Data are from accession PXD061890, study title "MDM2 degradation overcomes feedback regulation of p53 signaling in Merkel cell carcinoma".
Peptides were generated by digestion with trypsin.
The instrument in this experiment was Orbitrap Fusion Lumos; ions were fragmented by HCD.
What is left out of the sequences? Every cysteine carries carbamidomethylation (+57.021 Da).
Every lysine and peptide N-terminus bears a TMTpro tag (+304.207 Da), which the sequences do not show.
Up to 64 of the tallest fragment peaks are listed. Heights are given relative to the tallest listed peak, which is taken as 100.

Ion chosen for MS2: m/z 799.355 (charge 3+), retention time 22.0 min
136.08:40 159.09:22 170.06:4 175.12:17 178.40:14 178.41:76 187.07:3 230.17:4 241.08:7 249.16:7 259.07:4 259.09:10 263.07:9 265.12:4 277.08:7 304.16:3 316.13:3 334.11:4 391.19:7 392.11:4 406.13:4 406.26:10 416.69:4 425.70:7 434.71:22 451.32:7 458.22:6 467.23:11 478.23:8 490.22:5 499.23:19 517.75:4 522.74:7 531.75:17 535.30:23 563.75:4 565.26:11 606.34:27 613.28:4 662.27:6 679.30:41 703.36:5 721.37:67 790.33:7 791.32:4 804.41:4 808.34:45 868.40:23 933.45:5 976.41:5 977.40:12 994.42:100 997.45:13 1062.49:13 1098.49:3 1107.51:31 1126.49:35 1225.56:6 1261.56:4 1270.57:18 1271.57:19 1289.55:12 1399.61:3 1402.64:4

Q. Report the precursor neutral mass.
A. 2395.043 Da, where the mass equals 3 times (m/z − 1.00728).

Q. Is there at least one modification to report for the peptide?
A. Yes. Present: oxidation on M5.

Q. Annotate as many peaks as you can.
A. 175.12 y1 +R | 304.16 y2 +E | 391.19 y3 +S | 478.23 y4 +S | 565.26 y5 +S | 679.30 y6 +N | 808.34 y7 +E | 994.42 y8 +W | 1107.51 y9 +I | 1270.57 y10 +Y | 1399.61 y11 +E | 406.26 b1 +T | 535.30 b2 +E | 606.34 b3 +A | 721.37 b4 +D | 868.40 b5 +M[Oxidation] | 997.45 b6 +E | 1126.49 b7 +E | 1289.55 b8 +Y | 1402.64 b9 +I | 662.27 y6-17 | 790.33 y7-18 | 791.32 y7-17 | 976.41 y8-18 | 977.40 y8-17 | 703.36 b4-18 | 804.41 b5-64 | 933.45 b6-64 | 1062.49 b7-64 | 1225.56 b8-64 | 1098.49 a7 | 1261.56 a8 | 187.07 AD internal | 241.08 EE-18 internal | 259.07 M[Oxidation]E-18 internal | 259.09 EE internal | 263.07 DM[Oxidation] internal | 277.08 M[Oxidation]E internal | 316.13 WE internal | 334.11 ADM[Oxidation] internal | 392.11 DM[Oxidation]E internal | 406.13 M[Oxidation]EE internal | 136.08 Y immonium | 159.09 W immonium | 1271.57 y10 M+1

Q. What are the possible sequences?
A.
1. TEADM[Oxidation]EEYIWENSSSER (confident)